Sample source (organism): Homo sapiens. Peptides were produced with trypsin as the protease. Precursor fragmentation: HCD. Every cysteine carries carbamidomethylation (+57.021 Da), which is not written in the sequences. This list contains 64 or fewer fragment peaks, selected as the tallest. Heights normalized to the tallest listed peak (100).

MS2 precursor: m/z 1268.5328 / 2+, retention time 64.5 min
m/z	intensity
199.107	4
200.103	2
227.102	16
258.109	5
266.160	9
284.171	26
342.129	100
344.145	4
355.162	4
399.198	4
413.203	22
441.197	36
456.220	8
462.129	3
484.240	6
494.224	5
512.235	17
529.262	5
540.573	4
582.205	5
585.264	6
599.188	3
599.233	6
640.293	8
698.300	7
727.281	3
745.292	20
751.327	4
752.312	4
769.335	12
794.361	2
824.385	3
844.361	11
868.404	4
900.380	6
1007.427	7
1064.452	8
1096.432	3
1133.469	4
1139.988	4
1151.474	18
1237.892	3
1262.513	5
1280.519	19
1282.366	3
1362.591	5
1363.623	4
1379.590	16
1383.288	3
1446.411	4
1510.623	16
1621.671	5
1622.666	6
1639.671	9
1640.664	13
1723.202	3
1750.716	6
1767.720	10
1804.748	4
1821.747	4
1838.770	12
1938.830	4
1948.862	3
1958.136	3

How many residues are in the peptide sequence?
It has 22 residues.

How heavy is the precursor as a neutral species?
It comes to 2535.051 Da, via (m/z − 1.00728) × 2.

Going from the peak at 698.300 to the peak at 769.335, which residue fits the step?
The gap amounts to 71.035; the matching residue is alanine (A) at residue mass 71.037.

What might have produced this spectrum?
[Carbamyl]-DVPEDVAQEMVESGYVCEGDHK [0.99]

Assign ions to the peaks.
y2 at 284.171, y3 at 399.198, y4 at 456.220, y5 at 585.264, y6 at 745.292, y7 at 844.361, y8 at 1007.427, y9 at 1064.452, y10 at 1151.474, y11 at 1280.519, y12 at 1379.590, y13 at 1510.623, y14 at 1639.671, y15 at 1767.720, y16 at 1838.770, y20++ at 1139.988, b2 at 258.109, b3 at 355.162, b5 at 599.233, b6 at 698.300, b7 at 769.335, y2-H2O at 266.160, y6-H2O at 727.281, y10-H2O at 1133.469, y11-H2O at 1262.513, y14-H2O at 1621.671, y15-NH3 at 1750.716, y16-NH3 at 1821.747, b7-H2O at 751.327, internal PE-CO at 199.107, internal AQ at 200.103, internal PE at 227.102, internal PED at 342.129, internal EDV at 344.145, internal VPED at 441.197, internal CEGD at 462.129, internal PEDVA at 512.235, internal PEDVAQ at 640.293, y14-H2O M+1 at 1622.666, y14 M+1 at 1640.664

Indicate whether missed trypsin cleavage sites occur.
No missed sites.

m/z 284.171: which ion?
The ion y2 accounts for m/z 284.171: the last 2 residues (HK), charge 1+.